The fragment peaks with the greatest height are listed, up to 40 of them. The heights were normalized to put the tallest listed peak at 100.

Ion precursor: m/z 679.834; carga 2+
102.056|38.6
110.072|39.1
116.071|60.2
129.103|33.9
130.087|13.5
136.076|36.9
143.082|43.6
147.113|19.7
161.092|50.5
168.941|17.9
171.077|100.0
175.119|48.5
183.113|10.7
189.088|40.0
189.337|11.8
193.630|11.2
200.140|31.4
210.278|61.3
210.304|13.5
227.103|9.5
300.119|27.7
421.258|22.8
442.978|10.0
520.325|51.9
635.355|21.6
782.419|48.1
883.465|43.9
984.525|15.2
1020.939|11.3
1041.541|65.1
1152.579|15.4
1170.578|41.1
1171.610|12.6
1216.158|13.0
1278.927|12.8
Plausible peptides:
#1 STEGTTFDVFVR	secure, 99%
Mods: none
Formula: C60H91N15O21
Calculated monoisotopic mass: 1357.6514 Da
Protein match: UDP-N-acetylmuramate--L-alanine ligase (murC, P40778)
Residues: 237-248
Neutral mass: 1357.653 Da
Residues whose order the peaks leave open: S1-T2, F10-V11
Peak assignments: 102.06 -> E immonium | 161.09 -> a2 | 171.08 -> b2-H2O | 175.12 -> y1 | 189.09 -> b2 | 300.12 -> b3-H2O | 421.26 -> y3 | 520.33 -> y4 | 635.36 -> y5 | 782.42 -> y6 | 883.47 -> y7 | 984.53 -> y8 | 1041.54 -> y9 | 1152.58 -> y10-H2O | 1170.58 -> y10

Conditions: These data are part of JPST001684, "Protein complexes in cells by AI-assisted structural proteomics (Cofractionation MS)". The sample was obtained from Bacillus subtilis subsp. subtilis str. 168. Sample conditions: strain: 168. Digestion of the proteins employed trypsin. Instrument of acquisition: Q Exactive.